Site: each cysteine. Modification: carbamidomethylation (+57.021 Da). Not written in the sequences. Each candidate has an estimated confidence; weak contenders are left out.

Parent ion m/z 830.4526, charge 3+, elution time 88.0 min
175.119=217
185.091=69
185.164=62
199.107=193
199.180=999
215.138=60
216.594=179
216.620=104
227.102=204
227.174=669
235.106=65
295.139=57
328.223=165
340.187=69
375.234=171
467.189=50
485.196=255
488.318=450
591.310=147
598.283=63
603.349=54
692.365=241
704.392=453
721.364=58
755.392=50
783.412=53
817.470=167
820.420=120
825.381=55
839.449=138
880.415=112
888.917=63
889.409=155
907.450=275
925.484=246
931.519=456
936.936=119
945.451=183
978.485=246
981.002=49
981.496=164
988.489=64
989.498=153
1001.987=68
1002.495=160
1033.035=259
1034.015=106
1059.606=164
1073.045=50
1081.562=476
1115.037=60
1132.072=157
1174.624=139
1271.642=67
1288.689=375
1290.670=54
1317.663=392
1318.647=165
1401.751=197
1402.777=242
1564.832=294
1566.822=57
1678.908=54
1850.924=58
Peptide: LITPSQGDIYLNDKNITDISLR, probability 0.90
Bonds covered: 17 of 21 | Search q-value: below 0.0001 | Taxon: Streptococcus mutans
Peak annotations: 175.119: y1, 185.091: internal PS, 199.107: internal TP, 199.180: a2, 215.138: internal IT, 227.174: b2, 328.223: b3, 375.234: y3, 485.196: internal PSQGD, 488.318: y4, 598.283: internal PSQGDI, 603.349: y5, 704.392: y6, 817.470: y7, 839.449: y14²⁺, 925.484: b9, 931.519: y8, 981.002: y17-NH3²⁺, 989.498: y17²⁺, 1033.035: y18²⁺, 1059.606: y9, 1073.045: y19-NH3²⁺, 1081.562: y19²⁺, 1132.072: y20²⁺, 1174.624: y10, 1271.642: y11-NH3, 1288.689: y11, 1401.751: y12, 1564.832: y13

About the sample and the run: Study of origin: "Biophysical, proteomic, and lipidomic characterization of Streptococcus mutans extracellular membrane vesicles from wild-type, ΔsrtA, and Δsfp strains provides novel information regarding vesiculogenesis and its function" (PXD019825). Sample source (organism): Streptococcus mutans serotype C. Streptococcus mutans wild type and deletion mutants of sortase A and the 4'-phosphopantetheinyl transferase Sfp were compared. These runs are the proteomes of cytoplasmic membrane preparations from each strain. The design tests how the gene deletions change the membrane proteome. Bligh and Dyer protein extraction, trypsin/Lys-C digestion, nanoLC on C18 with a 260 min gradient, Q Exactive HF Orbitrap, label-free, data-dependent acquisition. Recorded for this sample: material: cytoplasmic membrane; medium: Terleckyj defined medium; genotype: srtA deletion. Proteins were subjected to digestion with trypsin. Which instrument? Q Exactive HF.